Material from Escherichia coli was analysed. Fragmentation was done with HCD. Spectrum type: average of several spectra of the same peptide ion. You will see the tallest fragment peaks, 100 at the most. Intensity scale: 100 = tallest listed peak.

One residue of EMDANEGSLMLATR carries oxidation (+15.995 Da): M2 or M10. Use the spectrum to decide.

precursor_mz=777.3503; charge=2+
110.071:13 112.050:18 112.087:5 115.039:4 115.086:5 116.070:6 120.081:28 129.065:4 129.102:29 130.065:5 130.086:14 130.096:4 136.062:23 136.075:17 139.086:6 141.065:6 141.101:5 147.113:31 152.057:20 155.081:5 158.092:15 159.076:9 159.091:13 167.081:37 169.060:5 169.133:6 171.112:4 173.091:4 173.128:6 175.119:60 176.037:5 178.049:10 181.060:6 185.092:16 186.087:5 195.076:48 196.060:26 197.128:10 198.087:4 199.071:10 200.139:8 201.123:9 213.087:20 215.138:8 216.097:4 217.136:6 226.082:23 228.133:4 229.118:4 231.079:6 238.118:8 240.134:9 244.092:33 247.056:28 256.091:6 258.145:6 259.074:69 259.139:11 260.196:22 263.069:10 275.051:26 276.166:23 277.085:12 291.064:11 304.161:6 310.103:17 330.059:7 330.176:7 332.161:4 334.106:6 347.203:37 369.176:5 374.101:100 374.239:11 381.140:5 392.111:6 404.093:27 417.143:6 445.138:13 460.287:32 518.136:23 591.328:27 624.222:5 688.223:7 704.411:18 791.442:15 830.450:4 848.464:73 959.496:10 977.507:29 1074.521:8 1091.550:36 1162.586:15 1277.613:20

The site that agrees with y8 at 848.464, y9 at 977.507 and y10 at 1091.550 is M2 and not M10. M2 is the modified position, so the peptide reads EM[+15.9949]DANEGSLMLATR.

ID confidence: very strong, 99%
Peak identities:
112.087	imm. R-NH3
155.081	int AT-H2O
158.092	y1-NH3
173.091	int AT
173.128	int SL-CO
175.119	y1
186.087	int AN
201.123	int SL
213.087	b2-CH4SO
216.097	int NE-CO
226.082	int NE-H2O
240.134	int GSL-H2O
244.092	int NE
258.145	int GSL
259.074	b2-H2O
259.139	y2-NH3
263.069	int M[+15.9949]D
276.166	y2
277.085	b2
330.176	y3-NH3
332.161	int SLM
334.106	int M[+15.9949]DA
347.203	y3
374.101	b3-H2O
392.111	b3
445.138	b4-H2O
460.287	y4
591.328	y5
688.223	b6-H2O
704.411	y6
791.442	y7
830.450	y8-H2O
848.464	y8
959.496	y9-H2O
977.507	y9
1074.521	y10-NH3
1091.550	y10
1162.586	y11
1277.613	y12